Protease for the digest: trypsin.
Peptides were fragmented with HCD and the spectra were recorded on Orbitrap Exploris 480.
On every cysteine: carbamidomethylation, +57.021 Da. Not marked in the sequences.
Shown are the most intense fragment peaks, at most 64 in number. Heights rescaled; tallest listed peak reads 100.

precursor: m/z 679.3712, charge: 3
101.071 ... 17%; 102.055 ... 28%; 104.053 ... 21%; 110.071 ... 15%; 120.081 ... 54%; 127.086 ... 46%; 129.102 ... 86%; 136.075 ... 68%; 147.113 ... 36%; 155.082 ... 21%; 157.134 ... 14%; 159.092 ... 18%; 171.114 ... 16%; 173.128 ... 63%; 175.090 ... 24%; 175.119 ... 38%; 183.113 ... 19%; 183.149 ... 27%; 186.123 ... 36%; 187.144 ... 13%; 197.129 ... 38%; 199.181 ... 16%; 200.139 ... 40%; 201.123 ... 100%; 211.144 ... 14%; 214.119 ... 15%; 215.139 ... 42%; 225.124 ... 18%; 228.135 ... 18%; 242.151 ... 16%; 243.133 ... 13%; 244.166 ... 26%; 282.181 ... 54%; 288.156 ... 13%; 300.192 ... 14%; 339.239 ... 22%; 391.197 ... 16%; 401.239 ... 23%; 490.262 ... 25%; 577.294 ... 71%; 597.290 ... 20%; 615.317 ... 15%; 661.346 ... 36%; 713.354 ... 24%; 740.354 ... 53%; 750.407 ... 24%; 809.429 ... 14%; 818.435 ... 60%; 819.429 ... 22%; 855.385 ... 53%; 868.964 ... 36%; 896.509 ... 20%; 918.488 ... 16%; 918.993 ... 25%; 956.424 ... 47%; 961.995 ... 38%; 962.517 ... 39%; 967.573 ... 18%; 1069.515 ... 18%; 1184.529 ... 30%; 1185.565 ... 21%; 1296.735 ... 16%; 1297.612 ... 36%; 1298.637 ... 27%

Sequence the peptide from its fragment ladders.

Precursor: m/z 679.3712; charge: 3+; neutral mass: 2035.092 Da.

In the y series, reading runs from the C-terminus and begins at water plus a proton (19.018):
y1 175.119: +156.101 = R
y3 391.197: +216.078 = maybe D + T, or E + S; order not shown
y4 490.262: +99.065 = V
y5 577.294: +87.032 = S
y6 740.354: +163.060 = Y
y7 855.385: +115.031 = D
y8 956.424: +101.039 = T
y9 1069.515: +113.091 = L/I
y10 1184.529: +115.014 = D
y11 1297.612: +113.083 = L/I
MH+ - last y ion: 738.49 = an open gap

b ladder, starting at 1.007 for a proton, read from the N-terminus:
b2 201.123: +200.116 = maybe L/I + S, or T + V; order not shown
b3 300.192: +99.069 = V
b4 401.239: +101.047 = T
b ion 967.573: +566.334 = an open gap
b ion 1296.735: +329.162 = an open gap

From b 401.239, y 1297.612 and the neutral mass: 338.26 = an open gap

These singly charged ions give only part of the sequence: <gap 200.116>VT<gap 338.26>LDLTDYSV<gap 216.078>R. I and L are not distinguished.

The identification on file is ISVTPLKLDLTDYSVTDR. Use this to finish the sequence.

- IS: calculated 200.116, observed 200.116
- PLK: calculated 338.232, observed 338.26
- TD: calculated 216.075, observed 216.078
Total: 2035.084 Da calculated, 2035.092 Da from the precursor.

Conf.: 0.99
Fragment ions: 175.119 [y1 +R] | 391.197 [y3 +TD] | 490.262 [y4 +V] | 577.294 [y5 +S] | 740.354 [y6 +Y] | 855.385 [y7 +D] | 956.424 [y8 +T] | 1069.515 [y9 +L] | 1184.529 [y10 +D] | 1297.612 [y11 +L] | 713.354 [y12 2+ +K] | 818.435 [y14 2+ +PL] | 868.964 [y15 2+ +T] | 918.488 [y16 2+ +V] | 961.995 [y17 2+ +S] | 201.123 [b2 +IS] | 300.192 [b3 +V] | 401.239 [b4 +T] | 967.573 [b9] | 1296.735 [b12 +LTD] | 809.429 [y14-H2O 2+] | 183.113 [b2-H2O] | 282.181 [b3-H2O] | 173.128 [a2] | 183.149 [PL-CO internal] | 187.144 [LT-CO internal] | 197.129 [LT-H2O internal] | 211.144 [PL internal] | 215.139 [LT internal] | 288.156 [SVT internal] | 339.239 [PLK internal] | 136.075 [imm. Y] | 918.993 [y16 2+ M+1]